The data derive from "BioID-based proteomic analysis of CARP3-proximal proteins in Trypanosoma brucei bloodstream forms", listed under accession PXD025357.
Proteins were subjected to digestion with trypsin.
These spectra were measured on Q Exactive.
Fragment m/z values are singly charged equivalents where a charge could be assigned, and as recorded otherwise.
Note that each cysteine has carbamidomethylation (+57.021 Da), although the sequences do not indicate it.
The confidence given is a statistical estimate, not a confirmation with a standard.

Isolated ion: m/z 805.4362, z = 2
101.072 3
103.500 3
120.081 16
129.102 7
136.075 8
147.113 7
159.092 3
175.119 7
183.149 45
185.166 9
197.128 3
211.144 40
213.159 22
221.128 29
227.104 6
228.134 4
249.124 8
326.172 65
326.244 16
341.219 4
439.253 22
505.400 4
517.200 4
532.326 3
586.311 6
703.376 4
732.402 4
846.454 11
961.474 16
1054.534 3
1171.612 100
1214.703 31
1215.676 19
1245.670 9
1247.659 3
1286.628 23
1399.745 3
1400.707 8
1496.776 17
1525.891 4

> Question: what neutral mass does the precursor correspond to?
1608.858 Da, calculated as (m/z − 1.00728) × 2.

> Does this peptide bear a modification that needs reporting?
Negative.

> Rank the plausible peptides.
* IPLDPLDNAELMLR (confidence 0.99)

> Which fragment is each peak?
175.119 -> y1; 183.149 -> a2; 211.144 -> b2; 326.172 -> int PLD; 439.253 -> b4; 532.326 -> y4; 586.311 -> y10^2; 732.402 -> y6; 846.454 -> y7; 961.474 -> y8; 1171.612 -> y10; 1286.628 -> y11; 1399.745 -> y12; 1496.776 -> y13

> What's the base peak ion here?
Peak at m/z 1171.612, assigned y10: the last 10 residues (PLDNAELMLR), charge 1+.

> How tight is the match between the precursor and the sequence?
The theoretical value, m/z 805.4345, yields a relative error of +2.1 ppm.

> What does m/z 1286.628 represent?
m/z 1286.628 corresponds to y11, i.e. the last 11 residues (DPLDNAELMLR), charge 1+.

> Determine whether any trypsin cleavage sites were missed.
It has none.